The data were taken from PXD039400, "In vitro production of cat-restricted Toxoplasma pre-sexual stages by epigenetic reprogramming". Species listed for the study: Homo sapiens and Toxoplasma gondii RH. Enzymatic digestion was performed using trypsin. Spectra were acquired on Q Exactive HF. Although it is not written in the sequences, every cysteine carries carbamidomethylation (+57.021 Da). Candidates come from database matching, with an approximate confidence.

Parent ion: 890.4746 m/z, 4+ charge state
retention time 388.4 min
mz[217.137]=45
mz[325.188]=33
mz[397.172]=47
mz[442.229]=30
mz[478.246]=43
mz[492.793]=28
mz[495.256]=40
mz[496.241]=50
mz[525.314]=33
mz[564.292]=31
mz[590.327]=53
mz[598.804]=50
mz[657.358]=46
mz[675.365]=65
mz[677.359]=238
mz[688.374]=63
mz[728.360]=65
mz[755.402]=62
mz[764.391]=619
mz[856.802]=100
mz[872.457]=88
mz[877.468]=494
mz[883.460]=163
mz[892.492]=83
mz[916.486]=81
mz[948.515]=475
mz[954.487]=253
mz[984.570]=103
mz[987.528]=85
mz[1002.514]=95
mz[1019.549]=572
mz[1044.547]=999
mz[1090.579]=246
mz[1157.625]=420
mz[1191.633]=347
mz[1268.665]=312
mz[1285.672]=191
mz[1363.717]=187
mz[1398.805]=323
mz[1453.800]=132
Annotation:
| m/z | ion |
|---|---|
| 397.172 | b(4)-H2O |
| 496.241 | b(5)-H2O |
| 590.327 | y(5) |
| 677.359 | y(6) |
| 764.391 | y(7) |
| 877.468 | y(8) |
| 948.515 | y(9) |
| 1002.514 | y(10)-NH3 |
| 1019.549 | y(10) |
| 1090.579 | y(11) |
| 1191.633 | y(12) |
| 1363.717 | y(14) |
Best hit: DTPTVYLTPLVLGAAQDQVAAATATAAAISSTLNSR [fairly high]
Molecular formula: C154H256N42O54; Calculated monoisotopic mass: 3557.8577 Da; Error: +3.3 ppm; Explained intensity: 46%; Cleavages seen: 9 of 35; Taxon: Toxoplasma gondii; Measured neutral mass: 3557.869 Da; Stretches of unproven order: D1-A22, T23-A24, T32-R36